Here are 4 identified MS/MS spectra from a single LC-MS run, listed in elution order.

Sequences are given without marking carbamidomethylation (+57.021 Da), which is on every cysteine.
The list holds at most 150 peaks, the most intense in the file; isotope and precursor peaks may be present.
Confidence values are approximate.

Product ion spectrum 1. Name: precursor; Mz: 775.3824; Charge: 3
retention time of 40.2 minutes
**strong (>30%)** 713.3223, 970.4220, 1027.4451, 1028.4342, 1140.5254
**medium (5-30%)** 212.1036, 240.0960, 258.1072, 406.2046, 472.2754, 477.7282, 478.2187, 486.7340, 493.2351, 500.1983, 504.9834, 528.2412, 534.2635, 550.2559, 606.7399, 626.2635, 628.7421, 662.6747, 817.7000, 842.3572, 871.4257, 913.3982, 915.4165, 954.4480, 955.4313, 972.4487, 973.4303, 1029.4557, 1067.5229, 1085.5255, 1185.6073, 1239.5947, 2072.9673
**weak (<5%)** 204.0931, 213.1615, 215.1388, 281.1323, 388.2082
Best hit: YLHSNQQTIVIGGAEYGSGSSR
ID confidence: near certain
Modifications: none
Elemental formula: C99H154N30O35
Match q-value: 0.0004
Annotated peaks:
| m/z | ion |
|---|---|
| 1027.4451 | y11 |
| 1140.5254 | y12 |
| 713.3223 | y7 |
| 970.4220 | y10 |
| 550.2559 | y6 |
| 972.4487 | b8 |
| 954.4480 | b8-H2O |
| 1067.5229 | b9-H2O |
| 842.3572 | y8 |
| 1085.5255 | b9 |
| 913.3982 | y9 |
| 1239.5947 | y13 |
| 493.2351 | y5 |
| 258.1072 | GAE internal |
| 955.4313 | b8-NH3 |
| 478.2187 | b8-NH3 2+ |
| 486.7340 | b8 2+ |
| 534.2635 | b9-H2O 2+ |
| 406.2046 | y4 |
| 477.7282 | b8-H2O 2+ |
| 240.0960 | GAE-H2O internal |
| 213.1615 | IV internal |
| 215.1388 | TI internal |

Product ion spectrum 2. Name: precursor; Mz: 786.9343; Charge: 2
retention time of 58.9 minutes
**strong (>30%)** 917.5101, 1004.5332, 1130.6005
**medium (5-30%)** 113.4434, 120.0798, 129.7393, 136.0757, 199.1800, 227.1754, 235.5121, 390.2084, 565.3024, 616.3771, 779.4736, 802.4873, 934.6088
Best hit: LLSENVDSVIISQR
ID confidence: very likely
Modifications: none
Elemental formula: C67H117N19O24
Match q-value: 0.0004
Annotated peaks:
| m/z | ion |
|---|---|
| 917.5101 | y8 |
| 1130.6005 | y10 |
| 616.3771 | y5 |
| 199.1800 | a2 |
| 802.4873 | y7 |
| 390.2084 | y3 |
| 227.1754 | b2 |

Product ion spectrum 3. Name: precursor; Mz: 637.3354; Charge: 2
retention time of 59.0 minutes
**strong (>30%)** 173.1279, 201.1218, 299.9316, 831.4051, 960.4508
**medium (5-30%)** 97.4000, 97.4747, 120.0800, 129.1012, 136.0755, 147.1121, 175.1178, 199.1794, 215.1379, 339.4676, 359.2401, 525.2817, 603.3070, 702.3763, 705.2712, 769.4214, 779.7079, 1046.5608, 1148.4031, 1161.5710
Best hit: ISIEEVDEIAR
ID confidence: near certain
Modifications: none
Elemental formula: C54H92N14O21
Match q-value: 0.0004
Annotated peaks:
| m/z | ion |
|---|---|
| 960.4508 | y8 |
| 173.1279 | a2 |
| 201.1218 | b2 |
| 831.4051 | y7 |
| 702.3763 | y6 |
| 359.2401 | y3 |
| 603.3070 | y5 |
| 175.1178 | y1 |

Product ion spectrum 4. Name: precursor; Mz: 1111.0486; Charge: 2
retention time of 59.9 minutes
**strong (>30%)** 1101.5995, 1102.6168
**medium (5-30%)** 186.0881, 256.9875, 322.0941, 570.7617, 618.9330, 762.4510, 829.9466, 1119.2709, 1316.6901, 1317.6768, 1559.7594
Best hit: ANVTFEDQSQPQNGGIQFIK
ID confidence: very likely
Modifications: none
Elemental formula: C97H149N27O33
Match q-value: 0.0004
Organism: Paramecium tetraurelia
Annotated peaks:
| m/z | ion |
|---|---|
| 1101.5995 | y10 |
| 1559.7594 | y14 |
| 1316.6901 | y12 |
| 762.4510 | y7 |
| 186.0881 | b2 |

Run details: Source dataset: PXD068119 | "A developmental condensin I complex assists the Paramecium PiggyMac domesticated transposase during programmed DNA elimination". Organism of origin: Paramecium tetraurelia. The study asks how the Paramecium PiggyMac (Pgm) domesticated transposase and its PgmL partners are targeted during programmed DNA elimination. Proximity labelling proteomes of Pgm and PgmL4a revealed condensin I subunits, and immunoprecipitations of a developmental condensin tested its physical links to the cleavage machinery. The protein sample was treated with trypsin for digestion. Note that the instrument was timsTOF Pro 2.